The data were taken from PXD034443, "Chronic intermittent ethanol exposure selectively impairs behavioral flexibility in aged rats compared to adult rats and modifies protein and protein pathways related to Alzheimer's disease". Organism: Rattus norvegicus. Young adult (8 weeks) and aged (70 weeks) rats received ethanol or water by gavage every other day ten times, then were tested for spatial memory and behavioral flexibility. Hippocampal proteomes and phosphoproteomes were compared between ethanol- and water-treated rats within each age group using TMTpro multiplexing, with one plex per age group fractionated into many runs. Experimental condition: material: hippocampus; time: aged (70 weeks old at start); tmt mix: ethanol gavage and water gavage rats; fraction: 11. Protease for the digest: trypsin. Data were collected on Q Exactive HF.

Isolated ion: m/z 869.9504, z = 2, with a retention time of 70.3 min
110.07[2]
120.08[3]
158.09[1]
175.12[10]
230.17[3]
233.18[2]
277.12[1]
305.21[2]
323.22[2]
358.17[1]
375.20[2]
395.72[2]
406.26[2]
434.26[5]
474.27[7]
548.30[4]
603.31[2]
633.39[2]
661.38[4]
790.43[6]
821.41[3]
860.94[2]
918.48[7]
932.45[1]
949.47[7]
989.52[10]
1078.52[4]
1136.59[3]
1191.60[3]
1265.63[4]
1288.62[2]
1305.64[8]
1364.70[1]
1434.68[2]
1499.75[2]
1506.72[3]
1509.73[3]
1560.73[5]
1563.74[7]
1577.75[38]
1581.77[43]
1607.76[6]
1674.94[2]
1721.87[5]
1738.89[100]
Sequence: [+304.2071]-ENLEQAFEVAER
Match probability: 0.99
Calculated monoisotopic mass: 1737.8858 Da
Bonds covered: 10 of 11
Protein match: Microtubule-actin cross-linking factor 1 (Macf1, D3ZHV2)
Residues: 253-264
Protein's organism: Rattus norvegicus
Neutral mass: 1737.886 Da
Order taken from the database: A10-E11
Labelled peaks: y1 175.12, y3 375.20, y4 474.27, y5 603.31, y7 821.41, y8 949.47, y9 1078.52, y10 1191.60, y11 1305.64, b1 434.26, b2 548.30, b3 661.38, b4 790.43, b5 918.48, b6 989.52, b7 1136.59, b8 1265.63, b9 1364.70, y1-17 158.09, y3-17 358.17, y8-17 932.45, y11-17 1288.62, a1 406.26, a3 633.39, precursor-18(2+) 860.94, precursor 1738.89, imm(F) 120.08, cleaved tag 305.21